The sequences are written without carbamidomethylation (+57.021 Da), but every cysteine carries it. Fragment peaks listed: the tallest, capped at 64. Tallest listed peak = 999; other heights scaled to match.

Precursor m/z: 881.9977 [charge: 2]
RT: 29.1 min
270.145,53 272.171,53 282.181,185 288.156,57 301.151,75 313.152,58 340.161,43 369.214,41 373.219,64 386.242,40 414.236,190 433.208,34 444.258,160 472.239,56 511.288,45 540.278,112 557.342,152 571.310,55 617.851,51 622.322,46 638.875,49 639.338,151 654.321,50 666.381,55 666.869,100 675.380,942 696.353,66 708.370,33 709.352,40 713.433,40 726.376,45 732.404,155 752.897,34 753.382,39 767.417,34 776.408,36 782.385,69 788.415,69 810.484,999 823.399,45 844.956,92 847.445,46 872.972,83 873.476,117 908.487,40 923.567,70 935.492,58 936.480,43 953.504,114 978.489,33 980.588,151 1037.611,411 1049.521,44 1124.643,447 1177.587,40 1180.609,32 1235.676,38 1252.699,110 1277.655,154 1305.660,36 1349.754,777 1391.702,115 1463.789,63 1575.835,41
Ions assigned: y2 +RP = 272.171 | y3 +T = 373.219 | y4 +A = 444.258 | y5 +L = 557.342 | y7 +GV = 713.433 | y8 +P = 810.484 | y9 +L = 923.567 | y10 +G = 980.588 | y11 +G = 1037.611 | y12 +S = 1124.643 | y13 +Q = 1252.699 | y14 +P = 1349.754 | y14(2+) = 675.380 | y15 +N = 1463.789 | y15(2+) = 732.404 | b4 = 414.236 | b5 +P = 511.288 | b7 +QS = 726.376 | b10 +GGL = 953.504 | y13-NH3 = 1235.676 | y13-H2O(2+) = 617.851 | y14-H2O(2+) = 666.381 | y14-NH3(2+) = 666.869 | b3-H2O = 282.181 | b6-NH3 = 622.322 | b7-H2O = 708.370 | b7-NH3 = 709.352 | b9-NH3 = 823.399 | b10-H2O = 935.492 | b10-NH3 = 936.480 | a4 = 386.242 | precursor-NH3(2+) = 873.476 | int(SVN) = 301.151 | int(PQS) = 313.152 | int(NPQ) = 340.161 | int(PQSGGL) = 540.278
Peptide call: LSVNPQSGGLPGVLATRP
Chance of being right: 0.99
Formula: C77H131N23O24
Monoisotopic mass: 1761.9737 Da
Explained intensity: 79%
Backbone bonds with an ion: 13 of 17
Specificity: one end was not made by the enzyme

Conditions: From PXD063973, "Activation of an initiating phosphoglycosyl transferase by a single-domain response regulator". organism=Myxococcus xanthus DK 1622. Proteins were proteolysed with trypsin. The spectra come from Orbitrap Exploris 480, and fragmentation was by HCD.